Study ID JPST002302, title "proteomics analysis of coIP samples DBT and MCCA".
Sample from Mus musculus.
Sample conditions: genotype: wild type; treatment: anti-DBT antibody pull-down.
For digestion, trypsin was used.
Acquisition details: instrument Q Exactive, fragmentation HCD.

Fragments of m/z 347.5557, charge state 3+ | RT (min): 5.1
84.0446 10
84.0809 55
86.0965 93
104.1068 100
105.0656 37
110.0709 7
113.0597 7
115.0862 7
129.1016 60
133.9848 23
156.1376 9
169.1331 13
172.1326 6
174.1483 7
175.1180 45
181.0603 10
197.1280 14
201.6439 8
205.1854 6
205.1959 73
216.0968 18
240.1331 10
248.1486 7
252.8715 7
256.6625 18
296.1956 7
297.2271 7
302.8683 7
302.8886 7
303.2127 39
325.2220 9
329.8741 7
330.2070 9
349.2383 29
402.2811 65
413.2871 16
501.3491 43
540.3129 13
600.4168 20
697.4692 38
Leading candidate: SQKPVVVKR
Estimated confidence: near certain, 99%
Chemical formula: C46H85N15O12; Monoisotopic mass: 1039.6502 Da; Error: -4.7 ppm; Explained intensity: 43%; Cleavages seen: 7 of 8; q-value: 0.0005; From protein: Large ribosomal subunit protein eL28 (Rpl28, P41105); Taxon: Mus musculus; Observed mass: 1039.645 Da
Peak annotations: 84.0446: imm Q-NH3, 84.0809: imm K-NH3, 175.1180: y1, 201.6439: y3++, 216.0968: b2, 296.1956: internal PVV, 303.2127: y2, 325.2220: internal KPV, 349.2383: y6++, 402.2811: y3, 413.2871: y7++, 501.3491: y4, 540.3129: b5, 600.4168: y5, 697.4692: y6